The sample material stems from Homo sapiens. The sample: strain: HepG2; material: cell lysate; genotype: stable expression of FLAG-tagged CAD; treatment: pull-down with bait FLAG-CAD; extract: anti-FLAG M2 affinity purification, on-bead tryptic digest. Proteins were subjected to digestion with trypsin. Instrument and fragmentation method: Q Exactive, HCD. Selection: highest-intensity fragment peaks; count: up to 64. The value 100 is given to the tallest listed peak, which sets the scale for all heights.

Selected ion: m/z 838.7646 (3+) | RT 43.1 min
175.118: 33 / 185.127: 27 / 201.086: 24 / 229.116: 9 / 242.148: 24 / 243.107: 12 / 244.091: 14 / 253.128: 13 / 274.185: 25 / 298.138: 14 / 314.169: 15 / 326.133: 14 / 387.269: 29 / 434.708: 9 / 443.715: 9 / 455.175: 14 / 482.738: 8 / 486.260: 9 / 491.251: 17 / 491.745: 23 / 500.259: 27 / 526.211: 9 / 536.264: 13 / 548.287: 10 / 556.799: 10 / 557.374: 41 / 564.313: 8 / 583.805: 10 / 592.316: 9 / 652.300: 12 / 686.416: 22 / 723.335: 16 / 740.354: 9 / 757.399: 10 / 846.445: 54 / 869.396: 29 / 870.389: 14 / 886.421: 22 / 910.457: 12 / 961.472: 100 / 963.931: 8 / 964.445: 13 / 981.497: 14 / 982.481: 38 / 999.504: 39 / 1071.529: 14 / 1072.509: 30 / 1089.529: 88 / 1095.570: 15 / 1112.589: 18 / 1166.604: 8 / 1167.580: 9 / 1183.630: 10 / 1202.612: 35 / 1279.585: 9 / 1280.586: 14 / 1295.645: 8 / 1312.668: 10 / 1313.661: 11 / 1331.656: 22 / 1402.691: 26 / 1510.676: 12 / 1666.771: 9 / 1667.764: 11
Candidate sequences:
- QNLSK[+57.0215]EELIAELQDC[+57.0215]EGLIVR (confidence 35%)
- QNLSKE[+57.0215]ELIAELQDC[+57.0215]EGLIVR (confidence 30%)
Precursor neutral mass: 2513.272 Da
Annotated peaks for the leading candidate: 175.118 [y_1] | 185.127 [internal IA] | 201.086 [internal AE] | 242.148 [internal LQ] | 243.107 [b_2] | 244.091 [internal QD] | 274.185 [y_2] | 314.169 [internal IAE] | 387.269 [y_3] | 434.708 [b_7-H2O++] | 443.715 [b_7++] | 491.251 [b_8-H2O++] | 491.745 [b_8-NH3++] | 500.259 [b_8++] | 536.264 [y_9-H2O++] | 548.287 [b_9-NH3++] | 556.799 [b_9++] | 557.374 [y_5] | 583.805 [b_10-NH3++] | 592.316 [b_10++] | 686.416 [y_6] | 740.354 [b_6-NH3] | 846.445 [y_7] | 869.396 [b_7-NH3] | 886.421 [b_7] | 961.472 [y_8] | 981.497 [b_8-H2O] | 982.481 [b_8-NH3] | 999.504 [b_8] | 1071.529 [y_9-H2O] | 1072.509 [y_9-NH3] | 1089.529 [y_9] | 1095.570 [b_9-NH3] | 1112.589 [b_9] | 1166.604 [b_10-NH3] | 1183.630 [b_10] | 1202.612 [y_10] | 1295.645 [b_11-NH3] | 1312.668 [b_11] | 1313.661 [b_11 iso1] | 1331.656 [y_11] | 1402.691 [y_12]